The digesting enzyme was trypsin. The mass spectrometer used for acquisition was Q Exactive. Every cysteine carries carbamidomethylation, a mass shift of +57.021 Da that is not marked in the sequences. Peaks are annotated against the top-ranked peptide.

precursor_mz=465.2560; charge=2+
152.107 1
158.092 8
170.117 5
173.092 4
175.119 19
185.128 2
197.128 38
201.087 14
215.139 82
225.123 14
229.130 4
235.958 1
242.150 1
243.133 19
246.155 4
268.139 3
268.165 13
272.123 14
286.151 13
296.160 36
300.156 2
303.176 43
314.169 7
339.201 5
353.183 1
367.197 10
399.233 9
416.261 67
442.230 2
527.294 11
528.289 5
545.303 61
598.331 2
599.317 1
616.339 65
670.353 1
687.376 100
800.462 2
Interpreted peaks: 175.119 is y1; 246.155 is y2; 545.303 is y5; 616.339 is y6; 185.128 is b2; 314.169 is b3; 442.230 is b5; 158.092 is y1-NH3; 229.130 is y2-NH3; 527.294 is y5-H2O; 598.331 is y6-H2O; 599.317 is y6-NH3; 300.156 is y6-NH3++; 296.160 is b3-H2O; 367.197 is b4-H2O; 242.150 is internal-AGI
Possible identities:
1) AIEAGIEAR	0.70
2) LEAQLEAR	0.15
3) none of these	0.15
More than one sequence is compatible with the scan.
Neutral mass: 928.497 Da